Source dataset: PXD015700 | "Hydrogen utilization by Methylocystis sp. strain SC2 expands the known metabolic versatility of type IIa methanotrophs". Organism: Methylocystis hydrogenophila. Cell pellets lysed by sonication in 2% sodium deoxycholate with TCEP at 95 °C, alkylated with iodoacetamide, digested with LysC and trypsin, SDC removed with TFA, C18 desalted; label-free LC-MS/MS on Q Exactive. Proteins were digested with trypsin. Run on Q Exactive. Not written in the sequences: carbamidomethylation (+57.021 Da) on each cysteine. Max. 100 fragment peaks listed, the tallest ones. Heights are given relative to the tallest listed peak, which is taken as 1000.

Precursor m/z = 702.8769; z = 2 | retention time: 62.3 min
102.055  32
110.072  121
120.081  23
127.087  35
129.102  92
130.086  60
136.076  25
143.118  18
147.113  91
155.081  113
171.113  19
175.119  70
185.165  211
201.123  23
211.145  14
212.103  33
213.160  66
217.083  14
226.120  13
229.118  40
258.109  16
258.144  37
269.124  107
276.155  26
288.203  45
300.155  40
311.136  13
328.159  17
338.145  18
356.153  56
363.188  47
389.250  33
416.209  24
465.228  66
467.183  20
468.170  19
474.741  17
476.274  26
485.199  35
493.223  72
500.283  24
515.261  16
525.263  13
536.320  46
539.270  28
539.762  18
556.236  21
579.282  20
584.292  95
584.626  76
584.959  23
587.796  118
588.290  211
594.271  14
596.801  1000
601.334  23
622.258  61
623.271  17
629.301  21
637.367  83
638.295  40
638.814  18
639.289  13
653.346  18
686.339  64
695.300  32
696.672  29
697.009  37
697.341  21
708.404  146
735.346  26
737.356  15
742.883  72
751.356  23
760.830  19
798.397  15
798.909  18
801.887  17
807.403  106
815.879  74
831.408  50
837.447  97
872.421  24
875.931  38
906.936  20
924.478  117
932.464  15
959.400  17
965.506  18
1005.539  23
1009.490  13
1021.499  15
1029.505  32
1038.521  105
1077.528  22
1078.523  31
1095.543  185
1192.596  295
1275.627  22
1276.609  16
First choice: VIPGNSEATFTLR (confident, 99%)
Theoretical neutral mass: 1403.7409 Da | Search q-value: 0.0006 | Measured neutral mass: 1403.739 Da | Order not fixed by the main ion series: none
Marked peaks: 102.055 Imm-E, 120.081 Imm-F, 127.087 internal PG-CO, 155.081 internal PG, 175.119 y1, 185.165 a2, 211.145 internal IP, 213.160 b2, 217.083 internal SE, 269.124 internal PGN, 288.203 y2, 389.250 y3, 485.199 internal PGNSE, 536.320 y4, 539.270 y10-H2O 2+, 539.762 y10-NH3 2+, 556.236 internal PGNSEA, 587.796 y11-H2O 2+, 588.290 y11-NH3 2+, 596.801 y11 2+, 637.367 y5, 653.346 y12 2+, 708.404 y6, 751.356 b8-NH3, 837.447 y7, 924.478 y8, 1021.499 y9-NH3, 1038.521 y9, 1077.528 y10-H2O, 1078.523 y10-NH3, 1095.543 y10, 1192.596 y11